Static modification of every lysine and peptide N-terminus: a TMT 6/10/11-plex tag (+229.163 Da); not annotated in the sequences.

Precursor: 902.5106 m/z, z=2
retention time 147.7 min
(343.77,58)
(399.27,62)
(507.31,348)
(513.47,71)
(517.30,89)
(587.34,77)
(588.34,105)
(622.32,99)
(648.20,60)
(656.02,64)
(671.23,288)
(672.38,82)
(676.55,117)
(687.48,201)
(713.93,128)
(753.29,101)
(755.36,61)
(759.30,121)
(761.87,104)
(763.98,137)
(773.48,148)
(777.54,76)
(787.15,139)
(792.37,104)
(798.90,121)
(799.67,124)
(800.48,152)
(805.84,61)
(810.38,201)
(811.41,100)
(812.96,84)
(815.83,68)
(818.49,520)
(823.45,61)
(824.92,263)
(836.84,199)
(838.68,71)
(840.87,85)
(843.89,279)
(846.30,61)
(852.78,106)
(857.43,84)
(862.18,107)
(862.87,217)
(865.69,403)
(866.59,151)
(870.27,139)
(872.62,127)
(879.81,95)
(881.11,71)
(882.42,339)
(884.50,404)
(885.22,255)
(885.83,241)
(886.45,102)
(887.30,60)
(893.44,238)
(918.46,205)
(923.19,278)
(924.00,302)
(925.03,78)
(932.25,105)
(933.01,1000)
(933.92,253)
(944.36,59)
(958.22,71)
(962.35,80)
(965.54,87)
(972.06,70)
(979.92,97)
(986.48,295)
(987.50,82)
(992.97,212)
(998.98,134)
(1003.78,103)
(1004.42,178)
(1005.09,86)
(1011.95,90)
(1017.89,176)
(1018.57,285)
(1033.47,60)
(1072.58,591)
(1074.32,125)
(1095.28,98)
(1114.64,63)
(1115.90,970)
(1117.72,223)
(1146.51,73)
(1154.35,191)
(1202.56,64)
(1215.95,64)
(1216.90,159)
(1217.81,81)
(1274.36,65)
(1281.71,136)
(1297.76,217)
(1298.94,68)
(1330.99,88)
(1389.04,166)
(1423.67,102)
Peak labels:
ion	m/z
y2 +MK	507.31
y3 +D	622.32
y5 +PV	818.49
y7 +GE	1004.42
y8 +L	1117.72
b3 +IMN	588.34
b4 +V	687.48
b5 +L	800.48
b10	1297.76
b7 or y7-H2O	986.48
prec-H2O^2	893.44
b10 M+1	1298.94
Assignment: IMNVLGEPVDMK
P(correct): 90%
Not ruled out: -
Mods: only the fixed ones
Molecular formula: C74[13C]8H140N16[15N]2O22S2
Calculated monoisotopic mass: 1803.0040 Da
Intensity explained: 16%
Cleavages seen: 6 of 11
Observed mass: 1803.007 Da
Residues whose order the peaks leave open: I1-N3, G6-E7, P8-V9, M11-K12

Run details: The sample was digested using trypsin. MS/MS on Orbitrap Fusion Lumos, fragmentation by CID. Expect fragment mass errors of up to 0.5 m/z.